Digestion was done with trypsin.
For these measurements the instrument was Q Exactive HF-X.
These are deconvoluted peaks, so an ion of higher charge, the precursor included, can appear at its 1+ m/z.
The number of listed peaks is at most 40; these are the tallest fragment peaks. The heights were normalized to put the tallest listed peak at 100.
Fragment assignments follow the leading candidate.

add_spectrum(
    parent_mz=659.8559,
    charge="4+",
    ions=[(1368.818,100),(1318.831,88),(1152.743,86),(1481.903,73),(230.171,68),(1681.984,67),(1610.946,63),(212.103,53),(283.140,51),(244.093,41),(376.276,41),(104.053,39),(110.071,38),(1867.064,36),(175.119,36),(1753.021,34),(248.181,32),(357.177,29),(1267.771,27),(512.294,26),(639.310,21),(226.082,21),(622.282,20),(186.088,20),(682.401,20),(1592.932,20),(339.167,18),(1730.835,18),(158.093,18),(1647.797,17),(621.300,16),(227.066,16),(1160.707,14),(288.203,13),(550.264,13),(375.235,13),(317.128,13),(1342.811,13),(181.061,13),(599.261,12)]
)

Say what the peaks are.
175.119 (y1 +R); 288.203 (y2 +L); 375.235 (y3 +S); 512.294 (y4 +H); 682.401 (y6 +GL); 1152.743 (y8 +K(tmt)L); 1267.771 (y9 +D); 1368.818 (y10 +T); 1481.903 (y11 +I); 1610.946 (y12 +E); 1681.984 (y13 +A); 1753.021 (y14 +A); 1867.064 (y15 +N); 244.093 (b2 +QD); 357.177 (b3 +L); 639.310 (b6 +PNA); 158.093 (y1-NH3); 1592.932 (y12-H2O); 226.082 (b2-H2O); 227.066 (b2-NH3); 339.167 (b3-H2O); 550.264 (b5-H2O); 621.300 (b6-H2O); 622.282 (b6-NH3); 186.088 (int NA); 212.103 (int PN); 283.140 (int PNA); 317.128 (int NAM); 599.261 (int PNAMNA); 104.053 (imm. M); 110.071 (imm. H); 230.171 (tag ion)

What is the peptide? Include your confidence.
QDLPNAMNAAEITDK(tmt)LGLHSLR
Match probability: 99%
Other candidates: n/a

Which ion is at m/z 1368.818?
The ion y10 gives the peak at m/z 1368.818; it corresponds to the last 10 residues (TDKLGLHSLR), charge 1+.

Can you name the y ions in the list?
y1, y2, y3, y4, y6, y8, y9, y10, y11, y12, y13, y14 and y15.